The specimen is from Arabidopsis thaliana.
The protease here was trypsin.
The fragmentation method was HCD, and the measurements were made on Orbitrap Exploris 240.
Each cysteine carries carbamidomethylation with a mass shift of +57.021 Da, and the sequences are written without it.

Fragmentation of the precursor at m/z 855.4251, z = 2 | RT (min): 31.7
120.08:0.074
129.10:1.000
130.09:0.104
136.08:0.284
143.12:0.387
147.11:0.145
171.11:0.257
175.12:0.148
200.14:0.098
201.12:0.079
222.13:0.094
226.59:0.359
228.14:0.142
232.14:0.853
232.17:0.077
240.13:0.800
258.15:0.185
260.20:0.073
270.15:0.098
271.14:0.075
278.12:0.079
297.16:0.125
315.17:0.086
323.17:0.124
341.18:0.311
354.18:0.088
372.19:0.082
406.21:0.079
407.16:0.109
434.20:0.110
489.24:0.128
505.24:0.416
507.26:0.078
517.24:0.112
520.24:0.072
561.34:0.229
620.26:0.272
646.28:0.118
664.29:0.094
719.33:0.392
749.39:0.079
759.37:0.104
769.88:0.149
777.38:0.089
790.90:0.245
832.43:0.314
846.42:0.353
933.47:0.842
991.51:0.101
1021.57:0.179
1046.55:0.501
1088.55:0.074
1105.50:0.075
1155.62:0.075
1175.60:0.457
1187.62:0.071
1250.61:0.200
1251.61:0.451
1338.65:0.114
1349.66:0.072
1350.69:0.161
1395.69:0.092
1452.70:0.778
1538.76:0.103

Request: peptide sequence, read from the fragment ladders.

A neutral mass of 1708.836 Da follows from the precursor at m/z 855.4251 with charge 2+.

The y-ion series, read from the C-terminus, with a start of 19.018 (water plus a proton):
y1 175.12: +156.10 = R
y2 232.14: +57.02 = G
y4 434.20: +202.06 = maybe A + M, or D + S; order not shown
y5 505.24: +71.04 = A
y6 620.26: +115.02 = D
y7 719.33: +99.07 = V
y8 832.43: +113.10 = L/I
y9 933.47: +101.04 = T
y10 1046.55: +113.08 = L/I
y11 1175.60: +129.05 = E
y12 1338.65: +163.05 = Y
y13 1395.69: +57.04 = G
y14 1452.70: +57.01 = G
MH+ - last y ion: 257.14 = maybe E + K, or R + T; order not shown

Start at 1.007 (a proton) and follow the b series from the N-terminus:
b2 258.15: +257.14 = maybe E + K, or R + T; order not shown
b3 315.17: +57.02 = G
b4 372.19: +57.02 = G
b6 664.29: +292.10 = maybe E + Y; order not shown
b7 777.38: +113.09 = L/I
b9 991.51: +214.13 = maybe L/I + T; order not shown

From these steps alone: [257.14 Da]GGYELTLVDA[202.06 Da]GR. I and L are not distinguished.

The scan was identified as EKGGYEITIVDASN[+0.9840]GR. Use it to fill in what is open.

EK accounts for the 257.14 gap (calc. 257.138).
SN[+0.9840] accounts for the 202.06 gap (calc. 202.059).
Calculated mass 1708.827 Da; observed 1708.836 Da.

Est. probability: 98%
Assignments:
* 136.08 = imm. Y
* 175.12 = y1
* 232.14 = y2
* 240.13 = b2-H2O
* 258.15 = b2
* 297.16 = b3-H2O
* 315.17 = b3
* 354.18 = b4-H2O
* 372.19 = b4
* 407.16 = internal-GGYE
* 434.20 = y4
* 505.24 = y5
* 517.24 = b5-H2O
* 620.26 = y6
* 646.28 = b6-H2O
* 664.29 = b6
* 719.33 = y7
* 749.39 = a7
* 759.37 = b7-H2O
* 777.38 = b7
* 790.90 = y15++
* 832.43 = y8
* 846.42 = p-H2O++
* 933.47 = y9
* 991.51 = b9
* 1046.55 = y10
* 1175.60 = y11
* 1338.65 = y12
* 1395.69 = y13
* 1452.70 = y14